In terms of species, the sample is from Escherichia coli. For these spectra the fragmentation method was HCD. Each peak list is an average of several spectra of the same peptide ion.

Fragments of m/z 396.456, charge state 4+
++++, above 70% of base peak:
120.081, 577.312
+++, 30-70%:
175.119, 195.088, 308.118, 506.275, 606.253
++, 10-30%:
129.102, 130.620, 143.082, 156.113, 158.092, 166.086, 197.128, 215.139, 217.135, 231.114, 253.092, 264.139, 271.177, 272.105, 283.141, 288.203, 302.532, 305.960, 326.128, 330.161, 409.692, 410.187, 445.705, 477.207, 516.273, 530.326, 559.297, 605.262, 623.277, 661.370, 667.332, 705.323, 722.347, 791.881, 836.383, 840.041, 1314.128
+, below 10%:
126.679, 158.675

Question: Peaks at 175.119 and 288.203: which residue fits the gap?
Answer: It works out to 113.084, which fits leucine or isoleucine (L/I) (residue mass 113.084).

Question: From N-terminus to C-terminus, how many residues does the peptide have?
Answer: 14 amino acid residues.

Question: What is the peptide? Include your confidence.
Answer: QLHDEVNAVASMLR 99%

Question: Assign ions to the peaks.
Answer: y1-NH3 (158.092); y1 (175.119); internal HD (253.092); y2-NH3 (271.177); y2 (288.203); b7-H2O²⁺ (409.692); b7-NH3²⁺ (410.187); b8-NH3²⁺ (445.705); b4-NH3 (477.207); y4 (506.275); y5-H2O (559.297); y5 (577.312); b5-H2O (605.262); b5-NH3 (606.253); b5 (623.277); b6-NH3 (705.323); b6 (722.347); b7 (836.383)

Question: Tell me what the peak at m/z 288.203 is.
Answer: Peak m/z 288.203 -> y2: the last 2 residues (LR), charge 1+.

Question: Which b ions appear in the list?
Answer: b5, b6 and b7.

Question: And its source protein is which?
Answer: Propionate--CoA ligase (prpE, P77495), residues 88 to 101.

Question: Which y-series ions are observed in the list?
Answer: y1, y2, y4 and y5.